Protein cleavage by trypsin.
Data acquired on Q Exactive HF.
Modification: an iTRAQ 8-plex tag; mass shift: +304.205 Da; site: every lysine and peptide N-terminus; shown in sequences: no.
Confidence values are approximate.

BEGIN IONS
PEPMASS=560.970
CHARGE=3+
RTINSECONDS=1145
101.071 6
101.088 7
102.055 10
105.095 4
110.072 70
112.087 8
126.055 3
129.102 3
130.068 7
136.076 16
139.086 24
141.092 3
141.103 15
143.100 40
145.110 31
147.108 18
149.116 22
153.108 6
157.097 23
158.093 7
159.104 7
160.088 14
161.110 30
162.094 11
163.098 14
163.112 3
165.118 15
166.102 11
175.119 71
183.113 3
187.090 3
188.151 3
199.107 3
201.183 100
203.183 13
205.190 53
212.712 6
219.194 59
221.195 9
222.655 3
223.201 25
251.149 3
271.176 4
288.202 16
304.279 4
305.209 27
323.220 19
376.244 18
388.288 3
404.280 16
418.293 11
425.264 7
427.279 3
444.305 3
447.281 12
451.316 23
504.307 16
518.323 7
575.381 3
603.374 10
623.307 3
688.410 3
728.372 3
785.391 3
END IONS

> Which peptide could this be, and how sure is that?
AAGVFENEDRLR
Conf.: secure

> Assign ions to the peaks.
y1 at 175.119, tag ion at 305.209, b1 at 376.244, b3 at 504.307, y2 at 288.202, b2 at 447.281, immonium E at 102.055, b4 at 603.374, immonium R-17 at 112.087, y1-17 at 158.093, y2-17 at 271.176, y6-17 at 785.391, a4 at 575.381, y3^2+ at 222.655, y3 at 444.305, y3-17 at 427.279

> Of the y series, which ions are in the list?
y1, y2 and y3.

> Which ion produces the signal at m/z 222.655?
The ion y3^2+ accounts for m/z 222.655: the last 3 residues (RLR), charge 2+.

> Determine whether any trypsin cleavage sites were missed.
The count is 1, after R10.